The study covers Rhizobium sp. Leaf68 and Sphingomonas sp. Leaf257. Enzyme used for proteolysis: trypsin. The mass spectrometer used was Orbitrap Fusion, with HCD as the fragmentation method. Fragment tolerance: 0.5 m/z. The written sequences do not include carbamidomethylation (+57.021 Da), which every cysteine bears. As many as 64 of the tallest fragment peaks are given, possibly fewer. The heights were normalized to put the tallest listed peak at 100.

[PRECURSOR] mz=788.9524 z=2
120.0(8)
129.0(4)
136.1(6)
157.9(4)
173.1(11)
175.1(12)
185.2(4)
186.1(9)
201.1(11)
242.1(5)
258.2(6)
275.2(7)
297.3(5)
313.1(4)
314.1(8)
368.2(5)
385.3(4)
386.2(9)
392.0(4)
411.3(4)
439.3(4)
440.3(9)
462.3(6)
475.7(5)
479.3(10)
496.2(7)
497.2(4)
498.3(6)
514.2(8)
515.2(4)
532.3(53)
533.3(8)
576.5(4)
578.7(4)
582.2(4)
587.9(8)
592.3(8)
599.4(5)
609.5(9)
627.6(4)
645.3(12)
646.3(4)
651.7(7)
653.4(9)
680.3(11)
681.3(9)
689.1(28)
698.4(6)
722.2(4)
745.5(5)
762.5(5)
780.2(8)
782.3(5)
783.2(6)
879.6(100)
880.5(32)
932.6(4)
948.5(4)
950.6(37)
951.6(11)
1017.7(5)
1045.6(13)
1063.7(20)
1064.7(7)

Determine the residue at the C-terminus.
That is arginine (R).

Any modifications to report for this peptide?
No, nothing to report.

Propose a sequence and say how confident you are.
SLGQQLAPHLPFLR (confidence 99%)

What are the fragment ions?
879.6: y_7, 532.3: y_4, 950.6: y_8, 880.5: y_7 13C, 689.1: y_12^2, 1063.7: y_9, 1045.6: b_10, 175.1: y_1, 645.3: y_5 or b_12^2, 951.6: y_8 13C, 173.1: a_2, 201.1: b_2, 386.2: b_4, 609.5: b_6-18, 440.3: y_7^2, 120.0: immonium F, 780.2: parent-18^2, 514.2: b_5, 533.3: y_4 13C, 496.2: b_5-18, 1064.7: y_9 13C, 698.4: b_7, 258.2: b_3, 368.2: b_4-18, 599.4: a_6, 745.5: y_13^2, 475.7: y_8^2

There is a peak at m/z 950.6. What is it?
m/z 950.6 is assigned as y_8, that is, the last 8 residues (APHLPFLR), charge 1+.

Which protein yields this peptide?
Response regulator (N4G62_11490, A0ABU5LRT3, Sphingomonas sanguinis), residues 2 to 15; number of other genes with the same peptide: 1.